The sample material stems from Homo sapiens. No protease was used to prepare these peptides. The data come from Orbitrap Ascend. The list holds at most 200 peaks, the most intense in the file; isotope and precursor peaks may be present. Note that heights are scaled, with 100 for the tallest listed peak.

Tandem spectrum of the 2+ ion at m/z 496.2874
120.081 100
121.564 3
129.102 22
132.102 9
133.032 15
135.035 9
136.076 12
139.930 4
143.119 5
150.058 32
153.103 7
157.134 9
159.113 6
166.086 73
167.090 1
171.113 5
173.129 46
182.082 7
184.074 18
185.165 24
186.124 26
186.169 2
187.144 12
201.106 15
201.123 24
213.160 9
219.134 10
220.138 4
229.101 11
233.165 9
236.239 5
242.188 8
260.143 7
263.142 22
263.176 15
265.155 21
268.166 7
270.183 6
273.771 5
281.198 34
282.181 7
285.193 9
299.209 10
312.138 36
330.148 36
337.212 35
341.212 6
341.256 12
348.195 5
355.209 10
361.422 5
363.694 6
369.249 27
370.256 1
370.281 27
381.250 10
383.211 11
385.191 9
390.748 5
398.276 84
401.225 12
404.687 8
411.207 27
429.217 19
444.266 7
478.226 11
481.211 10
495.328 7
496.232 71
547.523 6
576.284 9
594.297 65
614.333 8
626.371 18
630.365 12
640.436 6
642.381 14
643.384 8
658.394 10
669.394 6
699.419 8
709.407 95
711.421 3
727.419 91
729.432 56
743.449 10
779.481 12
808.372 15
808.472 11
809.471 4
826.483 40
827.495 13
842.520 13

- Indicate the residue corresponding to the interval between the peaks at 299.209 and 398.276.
  The match is valine (V): gap 99.067, residue mass 99.068.

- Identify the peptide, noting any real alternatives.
  GKLVPMTVF (99%)

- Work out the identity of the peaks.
    166.09 y1 +F
  265.16 y2 +V
  594.30 y5 +PMT
  186.12 b2 +GK
  299.21 b3 +L
  398.28 b4 +V
  626.37 b6 +PM
  727.42 b7 +T
  826.48 b8 +V
  348.20 y3-H2O
  576.28 y5-H2O
  281.20 b3-H2O
  282.18 b3-NH3
  381.25 b4-NH3
  709.41 b7-H2O
  355.21 b7-H2O++
  808.47 b8-H2O
  370.28 a4
  699.42 a7
  173.13 int(TV-CO)
  185.17 int(LV-CO)
  201.11 int(PM-CO)
  201.12 int(TV)
  213.16 int(LV)
  229.10 int(PM)
  242.19 int(KL)
  312.14 int(PMT-H2O)
  330.15 int(PMT)
  341.26 int(KLV)
  429.22 int(VPMT)
  120.08 immonium F
  167.09 y1 13C
  186.17 int(LV-CO) 13C
  809.47 b8-H2O 13C

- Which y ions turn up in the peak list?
  y1, y2 and y5.

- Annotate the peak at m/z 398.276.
  mz=398.276; ion=b4; description=the first 4 residues (GKLV), charge 1+

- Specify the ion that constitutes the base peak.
  What appears at m/z 120.081 is immonium F, namely the immonium ion of phenylalanine.